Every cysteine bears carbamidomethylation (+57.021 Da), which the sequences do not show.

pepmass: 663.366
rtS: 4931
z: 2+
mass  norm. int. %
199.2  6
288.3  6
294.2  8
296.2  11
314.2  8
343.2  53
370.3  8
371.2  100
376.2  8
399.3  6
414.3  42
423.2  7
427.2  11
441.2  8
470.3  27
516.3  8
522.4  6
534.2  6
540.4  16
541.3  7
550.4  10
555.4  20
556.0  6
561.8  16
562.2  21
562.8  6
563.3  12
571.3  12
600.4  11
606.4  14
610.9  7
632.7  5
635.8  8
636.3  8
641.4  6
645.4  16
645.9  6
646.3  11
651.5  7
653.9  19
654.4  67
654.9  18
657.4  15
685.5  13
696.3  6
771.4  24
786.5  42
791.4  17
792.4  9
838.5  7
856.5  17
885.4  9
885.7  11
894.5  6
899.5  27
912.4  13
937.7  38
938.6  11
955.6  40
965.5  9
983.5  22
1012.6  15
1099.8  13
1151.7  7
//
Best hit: ISIIQNGWAPAR - secure
PTMs: none; Formula: C60H96N18O16; Calculated mass: 1324.7252 Da; Explained intensity: 37%; Bonds covered: 8 of 11; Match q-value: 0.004; Protein: Uncharacterized protein (AB1Y20_022952, A0AB34JFN5); Location: 343-354; Protein's organism: Prymnesium parvum; Neutral mass: 1324.717 Da; Peptide ends: one end was not made by the enzyme
Fragment matches: 654.4: precursor-H2O++; 343.2: y(3)+; 414.3: y(4)+; 899.5: y(8)+; 771.4: y(7)+; 983.5: b(9)+; 555.4: b(5)+; 657.4: y(6)+; 1012.6: y(9)+; 912.4: b(8)+; 600.4: y(5)+; 296.2: b(3)-H2O+; 427.2: b(4)+; 965.5: b(9)-H2O+; 314.2: b(3)+; 1151.7: b(11)+; 651.5: b(6)-H2O+; 894.5: b(8)-H2O+; 641.4: a(6)+; 399.3: a(4)+

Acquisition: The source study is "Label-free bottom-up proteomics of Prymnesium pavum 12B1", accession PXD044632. The specimen is from Prymnesium parvum. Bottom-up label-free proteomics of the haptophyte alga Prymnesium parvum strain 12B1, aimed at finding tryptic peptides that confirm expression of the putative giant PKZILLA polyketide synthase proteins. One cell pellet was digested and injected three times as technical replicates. Sample details: strain: 12B1; material: lyophilized cell pellet; extract: tryptic peptides (urea/SDS lysate). Peptides were produced with trypsin as the protease. For these measurements the instrument was Orbitrap Fusion and fragmentation was done by CID. Fragment m/z values are accurate only to about 0.5.